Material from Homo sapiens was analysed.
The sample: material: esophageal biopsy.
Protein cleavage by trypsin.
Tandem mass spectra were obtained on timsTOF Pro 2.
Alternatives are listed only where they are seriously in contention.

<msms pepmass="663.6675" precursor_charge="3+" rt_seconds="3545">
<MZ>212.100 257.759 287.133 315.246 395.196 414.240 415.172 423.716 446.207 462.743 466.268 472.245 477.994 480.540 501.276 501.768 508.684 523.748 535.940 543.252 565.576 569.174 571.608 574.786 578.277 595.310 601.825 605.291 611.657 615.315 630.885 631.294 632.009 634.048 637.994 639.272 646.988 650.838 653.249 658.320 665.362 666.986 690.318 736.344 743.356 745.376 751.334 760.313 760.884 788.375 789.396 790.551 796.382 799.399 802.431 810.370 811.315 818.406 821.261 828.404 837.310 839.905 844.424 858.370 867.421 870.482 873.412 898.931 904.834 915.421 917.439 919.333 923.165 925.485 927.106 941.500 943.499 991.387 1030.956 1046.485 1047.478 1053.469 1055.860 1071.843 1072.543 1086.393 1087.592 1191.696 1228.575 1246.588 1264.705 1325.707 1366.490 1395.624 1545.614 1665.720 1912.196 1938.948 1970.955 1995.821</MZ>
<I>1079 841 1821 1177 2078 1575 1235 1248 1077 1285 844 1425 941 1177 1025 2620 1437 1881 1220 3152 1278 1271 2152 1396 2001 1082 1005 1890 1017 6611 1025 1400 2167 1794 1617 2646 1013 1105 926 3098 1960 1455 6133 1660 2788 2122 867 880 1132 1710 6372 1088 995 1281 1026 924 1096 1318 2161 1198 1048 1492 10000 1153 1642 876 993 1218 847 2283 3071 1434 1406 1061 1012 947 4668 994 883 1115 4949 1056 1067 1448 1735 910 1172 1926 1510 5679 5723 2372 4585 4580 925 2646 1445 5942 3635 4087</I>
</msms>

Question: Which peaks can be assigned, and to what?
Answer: 844.424: y8; 615.315: y6; 789.396: b7; 690.318: b6; 1246.588: b11; 943.499: y9; 543.252: b5; 917.439: b8; 395.196: b7 2+; 523.748: b9 2+; 1072.543: y10; 788.375: b14 2+; 736.344: b13-NH3 2+; 414.240: y4; 1228.575: b11-H2O; 472.245: y9 2+; 898.931: b17-H2O 2+; 1046.485: b9; 925.485: y9-H2O; 501.276: y5

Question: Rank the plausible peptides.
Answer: RDDGVFVQEVTQNSPAAR
How sure: very high, 99%

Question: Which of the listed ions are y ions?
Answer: y4, y5, y6, y8, y9 and y10.

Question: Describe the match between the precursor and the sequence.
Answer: Taking 663.6643 as the calculated m/z, the error equals +4.8 ppm.

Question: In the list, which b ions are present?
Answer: b5, b6, b7, b8, b9, b11 and b14.